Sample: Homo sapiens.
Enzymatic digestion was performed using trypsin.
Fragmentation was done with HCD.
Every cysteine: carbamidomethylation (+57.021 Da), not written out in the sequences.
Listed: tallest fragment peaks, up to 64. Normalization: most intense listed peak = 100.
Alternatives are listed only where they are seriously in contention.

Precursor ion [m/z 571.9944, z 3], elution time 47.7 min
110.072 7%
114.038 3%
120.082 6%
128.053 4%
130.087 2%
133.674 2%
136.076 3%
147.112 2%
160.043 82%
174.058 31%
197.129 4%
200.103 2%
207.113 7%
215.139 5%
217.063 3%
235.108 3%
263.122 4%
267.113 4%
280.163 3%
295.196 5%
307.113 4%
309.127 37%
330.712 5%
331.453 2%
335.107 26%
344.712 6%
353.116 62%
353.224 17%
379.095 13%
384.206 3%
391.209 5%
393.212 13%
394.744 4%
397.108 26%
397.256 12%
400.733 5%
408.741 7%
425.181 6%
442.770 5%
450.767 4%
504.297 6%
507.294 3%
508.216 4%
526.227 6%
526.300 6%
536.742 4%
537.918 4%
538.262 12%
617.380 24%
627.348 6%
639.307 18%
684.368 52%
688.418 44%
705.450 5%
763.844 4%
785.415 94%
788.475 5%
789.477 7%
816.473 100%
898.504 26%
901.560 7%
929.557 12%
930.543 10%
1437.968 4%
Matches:
1) SFRILAQITGTEHLK - 99%
Chemical formula: C77H128N22O22; Theoretical neutral mass: 1712.9574 Da; Mass error: +2.3 ppm; Intensity explained: 52%; Bonds covered: 12 of 14; Protein's organism: Homo sapiens; Observed mass: 1712.961 Da
What each peak is: 147.112 = y1, 397.256 = y3, 526.300 = y4, 627.348 = y5, 684.368 = y6, 785.415 = y7, 393.212 = y7^2, 898.504 = y8, 235.108 = b2, 391.209 = b3, 504.297 = b4, 617.380 = b5, 688.418 = b6, 344.712 = b6^2, 816.473 = b7, 408.741 = b7^2, 929.557 = b8, 130.087 = y1-NH3, 384.206 = y7-H2O^2, 507.294 = b9-NH3^2, 207.113 = a2, 788.475 = a7, 901.560 = a8, 197.129 = internal IT-H2O, 200.103 = internal AQ, 215.139 = internal IT, 425.181 = internal GTEH, 110.072 = imm. H, 120.082 = imm. F